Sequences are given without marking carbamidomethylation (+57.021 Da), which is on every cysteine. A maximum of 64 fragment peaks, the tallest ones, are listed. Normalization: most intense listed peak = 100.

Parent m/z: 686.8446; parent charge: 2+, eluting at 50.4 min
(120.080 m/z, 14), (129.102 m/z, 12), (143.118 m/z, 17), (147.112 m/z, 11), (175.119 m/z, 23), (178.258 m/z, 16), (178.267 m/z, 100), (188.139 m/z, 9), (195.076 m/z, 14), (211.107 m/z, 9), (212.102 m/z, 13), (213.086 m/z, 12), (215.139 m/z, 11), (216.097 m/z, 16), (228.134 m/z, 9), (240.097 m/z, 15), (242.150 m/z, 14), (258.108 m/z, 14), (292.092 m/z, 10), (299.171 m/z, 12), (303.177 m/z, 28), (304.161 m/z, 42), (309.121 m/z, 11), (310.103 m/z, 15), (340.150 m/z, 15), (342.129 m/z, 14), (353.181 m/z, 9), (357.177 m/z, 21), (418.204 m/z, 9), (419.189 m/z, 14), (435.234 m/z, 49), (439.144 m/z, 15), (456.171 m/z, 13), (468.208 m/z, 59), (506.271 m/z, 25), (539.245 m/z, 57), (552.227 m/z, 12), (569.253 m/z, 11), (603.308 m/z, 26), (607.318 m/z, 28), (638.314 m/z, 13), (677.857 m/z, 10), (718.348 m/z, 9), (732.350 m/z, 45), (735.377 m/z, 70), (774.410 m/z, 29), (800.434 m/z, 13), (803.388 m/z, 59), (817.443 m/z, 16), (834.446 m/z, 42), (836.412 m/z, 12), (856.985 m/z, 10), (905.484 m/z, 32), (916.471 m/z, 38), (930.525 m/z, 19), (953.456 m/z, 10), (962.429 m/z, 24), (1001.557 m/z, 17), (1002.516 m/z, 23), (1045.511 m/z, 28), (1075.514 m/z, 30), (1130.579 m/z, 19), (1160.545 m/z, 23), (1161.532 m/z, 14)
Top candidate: (-17.03)-QVEQAVQTAPYR (0.99)
Formula: C60H93N17O20; Monoisotopic mass: 1371.6783 Da; Bonds covered: 9 of 11; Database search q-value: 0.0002; Source protein: Protein bassoon (A0A096NDF4); Residues whose order the peaks leave open: Q1-V2, P10-Y11
Assignments:
(120.080 m/z, 14) = unknown, (129.102 m/z, 12) = unknown, (143.118 m/z, 17) = unknown, (147.112 m/z, 11) = unknown, (175.119 m/z, 23) = y1, (178.258 m/z, 16) = unknown, (178.267 m/z, 100) = unknown, (188.139 m/z, 9) = unknown, (195.076 m/z, 14) = unknown, (211.107 m/z, 9) = b2, (212.102 m/z, 13) = unknown, (213.086 m/z, 12) = unknown, (215.139 m/z, 11) = unknown, (216.097 m/z, 16) = unknown, (228.134 m/z, 9) = unknown, (240.097 m/z, 15) = unknown, (242.150 m/z, 14) = unknown, (258.108 m/z, 14) = unknown, (292.092 m/z, 10) = unknown, (299.171 m/z, 12) = internal QAV, (303.177 m/z, 28) = unknown, (304.161 m/z, 42) = unknown, (309.121 m/z, 11) = unknown, (310.103 m/z, 15) = unknown, (340.150 m/z, 15) = b3, (342.129 m/z, 14) = unknown, (353.181 m/z, 9) = unknown, (357.177 m/z, 21) = internal VEQ, (418.204 m/z, 9) = y3-NH3, (419.189 m/z, 14) = unknown, (435.234 m/z, 49) = y3, (439.144 m/z, 15) = unknown, (456.171 m/z, 13) = unknown, (468.208 m/z, 59) = b4, (506.271 m/z, 25) = y4, (539.245 m/z, 57) = b5, (552.227 m/z, 12) = unknown, (569.253 m/z, 11) = unknown, (603.308 m/z, 26) = unknown, (607.318 m/z, 28) = y5, (638.314 m/z, 13) = b6, (677.857 m/z, 10) = unknown, (718.348 m/z, 9) = y6-NH3, (732.350 m/z, 45) = unknown, (735.377 m/z, 70) = y6, (774.410 m/z, 29) = unknown, (800.434 m/z, 13) = unknown, (803.388 m/z, 59) = unknown, (817.443 m/z, 16) = unknown, (834.446 m/z, 42) = y7, (836.412 m/z, 12) = unknown, (856.985 m/z, 10) = unknown, (905.484 m/z, 32) = y8, (916.471 m/z, 38) = unknown, (930.525 m/z, 19) = unknown, (953.456 m/z, 10) = unknown, (962.429 m/z, 24) = unknown, (1001.557 m/z, 17) = unknown, (1002.516 m/z, 23) = unknown, (1045.511 m/z, 28) = unknown, (1075.514 m/z, 30) = unknown, (1130.579 m/z, 19) = unknown, (1160.545 m/z, 23) = unknown, (1161.532 m/z, 14) = unknown

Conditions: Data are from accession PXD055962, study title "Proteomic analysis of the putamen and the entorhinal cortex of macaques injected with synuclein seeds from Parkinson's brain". Recorded for this sample: organism: Papio (baboon). Proteins were subjected to digestion with trypsin. These are HCD spectra acquired on Orbitrap Fusion Lumos.